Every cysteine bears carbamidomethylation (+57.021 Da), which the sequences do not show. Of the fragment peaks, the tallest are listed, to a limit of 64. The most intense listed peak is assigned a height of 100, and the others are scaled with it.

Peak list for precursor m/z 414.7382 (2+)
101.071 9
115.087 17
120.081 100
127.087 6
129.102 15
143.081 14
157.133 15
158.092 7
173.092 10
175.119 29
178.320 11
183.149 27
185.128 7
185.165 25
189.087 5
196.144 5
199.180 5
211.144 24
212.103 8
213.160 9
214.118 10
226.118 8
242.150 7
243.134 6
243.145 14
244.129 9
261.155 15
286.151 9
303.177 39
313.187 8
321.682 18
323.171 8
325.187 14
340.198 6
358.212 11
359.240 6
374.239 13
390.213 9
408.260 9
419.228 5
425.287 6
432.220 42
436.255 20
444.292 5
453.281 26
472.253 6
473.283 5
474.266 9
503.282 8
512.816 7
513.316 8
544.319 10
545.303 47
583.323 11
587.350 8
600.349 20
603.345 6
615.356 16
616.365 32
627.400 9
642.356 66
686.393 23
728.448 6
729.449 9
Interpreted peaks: 175.119 y(1) +R; 359.240 y(3) +AL; 473.283 y(4) +N; 544.319 y(5) +A; 615.356 y(6) +A; 686.393 y(7) +A; 143.081 b(1) +(carb)-V; 214.118 b(2) +A; 158.092 y(1)-NH3; 115.087 a(1)
What it could be:
#1 (carb)-VAAANALR: 0.40
Observed mass: 827.462 Da

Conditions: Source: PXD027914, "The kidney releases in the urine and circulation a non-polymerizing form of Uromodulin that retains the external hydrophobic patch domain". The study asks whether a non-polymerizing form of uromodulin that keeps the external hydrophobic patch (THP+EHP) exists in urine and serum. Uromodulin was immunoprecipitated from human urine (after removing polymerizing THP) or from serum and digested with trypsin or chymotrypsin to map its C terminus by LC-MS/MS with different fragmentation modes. Sample conditions: organism: Homo sapiens; method: Orbitrap Fusion Lumos, trypsin digest, EThcD. Proteins were subjected to digestion with trypsin. The spectra were recorded with HCD fragmentation.